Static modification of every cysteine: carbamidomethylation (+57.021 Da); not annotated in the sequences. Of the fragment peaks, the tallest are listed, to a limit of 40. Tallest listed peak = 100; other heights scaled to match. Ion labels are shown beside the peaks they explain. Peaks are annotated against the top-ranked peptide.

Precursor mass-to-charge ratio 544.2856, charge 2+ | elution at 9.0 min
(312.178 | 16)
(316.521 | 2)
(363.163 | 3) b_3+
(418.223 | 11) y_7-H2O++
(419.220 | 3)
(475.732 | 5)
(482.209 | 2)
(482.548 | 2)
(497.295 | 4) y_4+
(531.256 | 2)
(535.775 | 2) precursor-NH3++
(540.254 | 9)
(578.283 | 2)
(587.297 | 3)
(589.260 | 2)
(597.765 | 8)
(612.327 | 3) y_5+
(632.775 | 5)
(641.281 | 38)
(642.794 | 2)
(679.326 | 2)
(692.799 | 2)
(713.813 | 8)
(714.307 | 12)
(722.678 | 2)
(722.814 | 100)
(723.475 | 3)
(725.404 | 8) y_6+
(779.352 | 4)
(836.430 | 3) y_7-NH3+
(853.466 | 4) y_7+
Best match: SFQLDGHRK - 85%; alternatively other - 15%
Modified residues: none
Formula: C47H74N16O14
Protein match: Patatin-like phospholipase family protein (MXAN_4295, Q1D4F3)
Measured neutral mass: 1086.557 Da
Residues the ladder does not order: S1-F2, G6-K9

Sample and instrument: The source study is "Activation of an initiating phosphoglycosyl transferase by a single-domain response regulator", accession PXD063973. Organism of origin: Myxococcus xanthus DK 1622. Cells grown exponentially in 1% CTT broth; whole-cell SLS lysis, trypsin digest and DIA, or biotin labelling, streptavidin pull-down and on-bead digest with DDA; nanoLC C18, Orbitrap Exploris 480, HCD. Conditions of this sample: strain: DK1622 background; material: cells. Digestion was done with trypsin. Instrument: Orbitrap Exploris 480, HCD.